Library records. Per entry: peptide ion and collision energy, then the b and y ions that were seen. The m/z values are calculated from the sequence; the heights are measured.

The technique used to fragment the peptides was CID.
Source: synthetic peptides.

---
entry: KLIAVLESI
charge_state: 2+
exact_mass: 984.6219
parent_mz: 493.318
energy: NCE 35
mass_to_charge: [525.376, 461.261, 767.503, 219.134, 854.535, 638.460, 427.771, 355.270, 631.366, 348.177, 426.307, 560.329, 744.450, 242.186, 384.255, 857.534, 132.102]
ab: [100, 84, 22, 16, 15, 15, 14, 10, 9, 8, 7, 5, 3, 2, 1, 1, 1]
ann: ["b5", "y4", "b7", "y2", "b8", "b6", "b8^2+", "b3", "y6", "y3", "b4", "y5", "y7", "b2", "b7^2+", "y8", "y1"]

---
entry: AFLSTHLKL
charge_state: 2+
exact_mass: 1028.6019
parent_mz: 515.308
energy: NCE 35
mass_to_charge: [698.420, 811.504, 406.255, 219.113, 479.790, 770.420, 449.761, 260.197, 332.197, 611.388, 373.281, 657.336, 898.515, 419.229, 349.713, 306.197, 520.277, 958.572, 329.171, 385.713, 510.340]
ab: [100, 98, 75, 72, 37, 37, 34, 24, 24, 21, 17, 14, 10, 8, 3, 1, 1, 1, 1, 1, 1]
ann: ["y6", "y7", "y7^2+", "b2", "y8^2+", "b7", "b8^2+", "y2", "b3", "y5", "y3", "b6", "b8", "b4", "y6^2+", "y5^2+", "b5", "y8", "b6^2+", "b7^2+", "y4"]

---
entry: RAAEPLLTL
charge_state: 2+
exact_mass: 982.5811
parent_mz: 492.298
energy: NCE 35
mass_to_charge: [426.751, 751.446, 233.150, 852.494, 638.362, 376.227, 428.225, 556.370, 346.234, 299.183, 685.413, 525.278, 459.318, 319.685, 228.146, 756.450, 827.487, 263.143]
ab: [100, 47, 27, 8, 8, 6, 6, 5, 3, 1, 1, 1, 1, 1, 1, 1, 1, 1]
ann: ["b8^2+", "b7", "y2", "b8", "b6", "b7^2+", "b4", "y5", "y3", "b3", "y6", "b5", "y4", "b6^2+", "b2", "y7", "y8", "b5^2+"]

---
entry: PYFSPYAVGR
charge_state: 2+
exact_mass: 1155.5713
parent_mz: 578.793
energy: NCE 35
mass_to_charge: [749.394, 896.462, 448.735, 261.123, 662.362, 408.192, 495.224, 375.201, 565.309, 232.140, 1059.526, 925.445, 331.685, 402.246, 755.340, 826.377, 331.209, 982.467, 530.267, 175.119, 592.277, 283.158]
ab: [100, 84, 61, 39, 33, 21, 15, 8, 5, 4, 4, 4, 4, 3, 3, 2, 2, 1, 1, 1, 1, 1]
ann: ["y7", "y8", "y8^2+", "b2", "y6", "b3", "b4", "y7^2+", "y5", "y2", "y9", "b8", "y6^2+", "y4", "b6", "b7", "y3", "b9", "y9^2+", "y1", "b5", "y5^2+"]